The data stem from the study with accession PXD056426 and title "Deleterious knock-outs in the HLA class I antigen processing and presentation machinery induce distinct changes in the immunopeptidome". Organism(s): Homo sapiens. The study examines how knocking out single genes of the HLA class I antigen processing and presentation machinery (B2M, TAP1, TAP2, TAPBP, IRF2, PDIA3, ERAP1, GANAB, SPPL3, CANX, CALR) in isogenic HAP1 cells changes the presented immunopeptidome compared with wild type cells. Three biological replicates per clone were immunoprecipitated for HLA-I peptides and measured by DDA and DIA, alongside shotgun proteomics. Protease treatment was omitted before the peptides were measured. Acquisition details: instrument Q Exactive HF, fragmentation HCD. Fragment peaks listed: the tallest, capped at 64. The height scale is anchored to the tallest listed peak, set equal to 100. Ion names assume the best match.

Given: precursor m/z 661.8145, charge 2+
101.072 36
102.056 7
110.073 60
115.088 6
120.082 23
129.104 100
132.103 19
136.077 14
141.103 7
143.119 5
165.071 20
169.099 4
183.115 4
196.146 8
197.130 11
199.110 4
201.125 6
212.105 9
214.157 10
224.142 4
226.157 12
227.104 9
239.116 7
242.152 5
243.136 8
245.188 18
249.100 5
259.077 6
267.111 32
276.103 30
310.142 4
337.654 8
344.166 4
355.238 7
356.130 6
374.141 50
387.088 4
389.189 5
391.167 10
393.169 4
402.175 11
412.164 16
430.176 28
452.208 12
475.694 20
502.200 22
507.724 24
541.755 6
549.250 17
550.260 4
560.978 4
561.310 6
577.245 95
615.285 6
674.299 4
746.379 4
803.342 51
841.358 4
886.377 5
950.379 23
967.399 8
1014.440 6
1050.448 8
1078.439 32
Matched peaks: immonium Q 101.072; immonium E 102.056; immonium H 110.073; immonium F 120.082; y1 132.103; immonium Y 136.077; internal PE-CO 199.110; internal QI-CO 214.157; internal PE 227.104; a2 239.116; internal QI 242.152; y2 245.188; b2-H2O 249.100; b2 267.111; internal M(ox)Q 276.103; b5(2+) 337.654; y3-H2O 355.238; internal PEM(ox)-H2O 356.130; internal PEM(ox) 374.141; internal M(ox)QI 389.189; b6-H2O(2+) 393.169; b6(2+) 402.175; b3-H2O 412.164; b3 430.176; b7(2+) 475.694; internal PEM(ox)Q 502.200; a4 549.250; a4 isotope 550.260; b4 577.245; internal PEM(ox)QI 615.285; b5 674.299; y6 746.379; b6 803.342; b7-CH4SO 886.377; b7 950.379; b8-CH4SO 1014.440; a8 1050.448; b8 1078.439
Ranked matches:
- HEYFPEM(ox)QIL, probability 99%
Modifications: oxidation on M7 | Molecular formula: C61H87N13O18S | Mass error: +10.0 ppm | Protein: 3-hydroxy-3-methylglutaryl-coenzyme A reductase (HMGCR, P04035) | Residues: 672-681 | Taxon: Homo sapiens | Measured neutral mass: 1321.614 Da